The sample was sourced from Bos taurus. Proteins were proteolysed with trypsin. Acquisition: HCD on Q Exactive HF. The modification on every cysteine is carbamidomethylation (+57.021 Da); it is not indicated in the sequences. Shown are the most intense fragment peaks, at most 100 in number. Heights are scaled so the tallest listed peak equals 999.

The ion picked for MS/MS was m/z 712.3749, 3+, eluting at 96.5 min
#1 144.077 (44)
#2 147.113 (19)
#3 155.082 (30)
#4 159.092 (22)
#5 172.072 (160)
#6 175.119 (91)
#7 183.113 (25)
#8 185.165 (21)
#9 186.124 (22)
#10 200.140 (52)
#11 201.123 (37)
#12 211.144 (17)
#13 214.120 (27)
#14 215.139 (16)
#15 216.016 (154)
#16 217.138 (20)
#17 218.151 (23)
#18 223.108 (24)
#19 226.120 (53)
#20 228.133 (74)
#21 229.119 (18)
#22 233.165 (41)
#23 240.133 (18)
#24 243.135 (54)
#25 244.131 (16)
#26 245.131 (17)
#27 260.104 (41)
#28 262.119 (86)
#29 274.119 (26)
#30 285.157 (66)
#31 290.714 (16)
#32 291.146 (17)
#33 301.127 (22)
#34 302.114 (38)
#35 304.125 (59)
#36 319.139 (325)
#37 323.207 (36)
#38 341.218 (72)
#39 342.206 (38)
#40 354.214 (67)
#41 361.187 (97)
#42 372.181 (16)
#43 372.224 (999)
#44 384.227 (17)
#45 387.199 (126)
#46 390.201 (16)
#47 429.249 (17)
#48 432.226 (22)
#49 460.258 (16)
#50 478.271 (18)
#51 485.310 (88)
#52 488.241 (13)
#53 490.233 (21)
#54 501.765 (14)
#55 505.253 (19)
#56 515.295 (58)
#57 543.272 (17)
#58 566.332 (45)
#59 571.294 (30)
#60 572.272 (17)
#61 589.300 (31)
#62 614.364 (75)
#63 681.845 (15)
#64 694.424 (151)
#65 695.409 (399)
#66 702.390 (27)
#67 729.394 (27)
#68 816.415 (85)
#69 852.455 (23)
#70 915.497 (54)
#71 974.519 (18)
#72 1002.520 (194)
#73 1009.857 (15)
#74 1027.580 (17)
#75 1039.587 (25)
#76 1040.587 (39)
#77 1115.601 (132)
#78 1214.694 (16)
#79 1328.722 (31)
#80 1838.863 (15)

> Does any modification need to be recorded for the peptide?
No modifications to list.

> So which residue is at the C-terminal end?
The residue is arginine (R).

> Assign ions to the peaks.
[(175.119, "y1 +R"), (387.199, "y3 +PD"), (515.295, "y4 +K"), (614.364, "y5 +V"), (729.394, "y6 +D"), (816.415, "y7 +S"), (915.497, "y8 +V"), (1002.520, "y9 +S"), (501.765, "y9^2"), (1115.601, "y10 +I"), (1214.694, "y11 +V"), (1328.722, "y12 +N"), (852.455, "y15^2 +EVF"), (172.072, "b2 +NG"), (319.139, "b3 +F"), (432.226, "b4 +L"), (301.127, "b3-H2O"), (302.114, "b3-NH3"), (144.077, "a2"), (291.146, "a3"), (342.206, "internal-LEV"), (361.187, "internal-VFN"), (390.201, "internal-FLE"), (460.258, "internal-VFNV"), (490.233, "internal-EVFN")]

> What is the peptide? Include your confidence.
NGFLEVFNVISVSDVKPDR (prob. 99%)